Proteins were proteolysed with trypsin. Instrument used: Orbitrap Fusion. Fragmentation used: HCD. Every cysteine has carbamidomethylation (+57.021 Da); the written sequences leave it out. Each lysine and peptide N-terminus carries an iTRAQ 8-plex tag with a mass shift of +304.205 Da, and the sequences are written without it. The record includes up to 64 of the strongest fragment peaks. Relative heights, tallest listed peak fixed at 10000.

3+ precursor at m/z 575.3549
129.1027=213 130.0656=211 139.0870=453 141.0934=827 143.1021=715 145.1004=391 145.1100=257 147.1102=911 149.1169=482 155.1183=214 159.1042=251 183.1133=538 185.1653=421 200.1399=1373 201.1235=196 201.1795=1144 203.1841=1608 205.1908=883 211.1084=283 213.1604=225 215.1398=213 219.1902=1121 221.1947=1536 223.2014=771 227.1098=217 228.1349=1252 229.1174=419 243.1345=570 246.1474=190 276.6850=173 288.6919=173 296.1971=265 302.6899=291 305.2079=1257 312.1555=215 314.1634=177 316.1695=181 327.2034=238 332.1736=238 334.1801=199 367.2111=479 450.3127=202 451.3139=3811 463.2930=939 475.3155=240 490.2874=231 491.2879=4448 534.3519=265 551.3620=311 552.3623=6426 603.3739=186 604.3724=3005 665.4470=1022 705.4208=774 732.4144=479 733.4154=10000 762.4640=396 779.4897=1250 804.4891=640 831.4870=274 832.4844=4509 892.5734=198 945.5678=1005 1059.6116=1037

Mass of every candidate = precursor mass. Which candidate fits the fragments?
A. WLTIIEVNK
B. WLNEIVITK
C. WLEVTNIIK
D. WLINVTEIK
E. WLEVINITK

E
How many b and y ions match? 4 for A, 7 for B, 6 for C, 4 for D and 12 for E.

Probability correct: 0.99
Ions assigned:
185.1653	internal-VI-CO
200.1399	internal-IN-CO
201.1235	internal-EV-CO
211.1084	internal-EV-H2O
213.1604	internal-VI
215.1398	internal-IT
228.1349	internal-IN
229.1174	internal-EV
243.1345	internal-LE
276.6850	y2(2+)
327.2034	internal-VIN
451.3139	y1
463.2930	a1
491.2879	b1
534.3519	y2-H2O
552.3623	y2
604.3724	b2
665.4470	y3
705.4208	a3
733.4154	b3
762.4640	y4-NH3
779.4897	y4
804.4891	a4
832.4844	b4
892.5734	y5
945.5678	b5
1059.6116	b6